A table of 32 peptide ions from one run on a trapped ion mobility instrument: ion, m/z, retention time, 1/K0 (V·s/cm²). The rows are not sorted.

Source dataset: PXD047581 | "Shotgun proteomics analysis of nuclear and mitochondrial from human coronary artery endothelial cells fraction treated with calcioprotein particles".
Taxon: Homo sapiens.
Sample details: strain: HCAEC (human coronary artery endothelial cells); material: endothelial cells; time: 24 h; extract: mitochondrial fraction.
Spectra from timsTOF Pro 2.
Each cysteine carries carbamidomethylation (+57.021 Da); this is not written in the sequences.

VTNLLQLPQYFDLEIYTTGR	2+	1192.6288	52.6	1.278
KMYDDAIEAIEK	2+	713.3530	24.6	0.973
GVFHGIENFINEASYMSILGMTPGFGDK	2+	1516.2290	52.5	1.427
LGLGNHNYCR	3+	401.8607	10.5	0.739
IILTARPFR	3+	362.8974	21.9	0.756
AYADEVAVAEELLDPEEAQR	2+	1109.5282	48.3	1.213
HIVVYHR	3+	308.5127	7.6	0.674
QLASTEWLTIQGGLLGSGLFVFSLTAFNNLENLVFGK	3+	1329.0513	54.8	1.269
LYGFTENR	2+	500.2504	17.9	0.841
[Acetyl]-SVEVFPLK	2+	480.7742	35.9	0.807
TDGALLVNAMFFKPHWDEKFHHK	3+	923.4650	36.9	1.080
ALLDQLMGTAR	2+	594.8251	39.5	0.905
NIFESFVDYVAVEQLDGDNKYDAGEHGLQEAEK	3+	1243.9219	49.4	1.254
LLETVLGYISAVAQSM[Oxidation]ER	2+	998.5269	52.2	1.296
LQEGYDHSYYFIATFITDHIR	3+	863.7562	49.4	1.078
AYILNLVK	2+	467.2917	32.7	0.806
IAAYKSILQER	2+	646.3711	18.7	1.003
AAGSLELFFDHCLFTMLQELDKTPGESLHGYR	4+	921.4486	52.5	1.101
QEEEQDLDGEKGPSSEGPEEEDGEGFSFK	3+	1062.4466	26.1	1.023
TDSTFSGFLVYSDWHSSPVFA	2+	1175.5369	51.4	1.287
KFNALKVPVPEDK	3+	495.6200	20.2	0.804
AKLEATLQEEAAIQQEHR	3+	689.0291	19.7	0.942
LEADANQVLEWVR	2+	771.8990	42.1	1.010
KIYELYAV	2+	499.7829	28.9	0.849
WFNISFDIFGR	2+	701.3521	52.2	0.978
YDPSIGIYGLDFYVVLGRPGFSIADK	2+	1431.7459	52.3	1.511
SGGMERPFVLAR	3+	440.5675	20.6	0.780
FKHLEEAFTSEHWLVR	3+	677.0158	30.6	0.931
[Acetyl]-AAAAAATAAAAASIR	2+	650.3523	40.5	1.039
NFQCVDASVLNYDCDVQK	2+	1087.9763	34.0	1.193
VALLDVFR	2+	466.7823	42.0	0.842
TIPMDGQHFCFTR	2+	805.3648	26.8	1.047